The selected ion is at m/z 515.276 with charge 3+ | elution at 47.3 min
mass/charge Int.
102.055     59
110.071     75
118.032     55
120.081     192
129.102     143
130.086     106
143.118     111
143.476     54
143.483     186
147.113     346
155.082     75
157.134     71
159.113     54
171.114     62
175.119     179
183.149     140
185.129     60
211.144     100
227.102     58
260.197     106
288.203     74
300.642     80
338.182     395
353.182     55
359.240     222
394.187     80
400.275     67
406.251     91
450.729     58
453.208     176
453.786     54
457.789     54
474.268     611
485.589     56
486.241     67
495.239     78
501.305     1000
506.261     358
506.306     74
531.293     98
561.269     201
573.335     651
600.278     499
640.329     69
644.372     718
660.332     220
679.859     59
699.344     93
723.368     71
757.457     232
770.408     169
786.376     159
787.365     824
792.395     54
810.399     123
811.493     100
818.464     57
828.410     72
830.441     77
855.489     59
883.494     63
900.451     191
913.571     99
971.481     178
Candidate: KLM[+15.9949]D[+57.0215]PELAVDALR (70%) / K[+57.0215]LM[+15.9949]DPELAVDALR (10%)
Measured neutral mass: 1542.806 Da
Matched peaks, assuming the first:
immonium E: 102.055
y1: 175.119
y2: 288.203
y3: 359.240
b6(2+): 394.187
b7(2+): 450.729
y4: 474.268
b4: 561.269
y5: 573.335
y6: 644.372
b6-CH4SO: 723.368
y7: 757.457
b6: 787.365
b7: 900.451
b8: 971.481

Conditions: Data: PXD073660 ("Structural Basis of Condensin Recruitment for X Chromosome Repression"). Organism of origin: Caenorhabditis elegans. Sample conditions: treatment: BS3 cross-linking; dose: 0.5 mM BS3; extract: in-gel trypsin digest of cross-linked bands. Protease for the digest: trypsin. Acquisition was done on Orbitrap Ascend.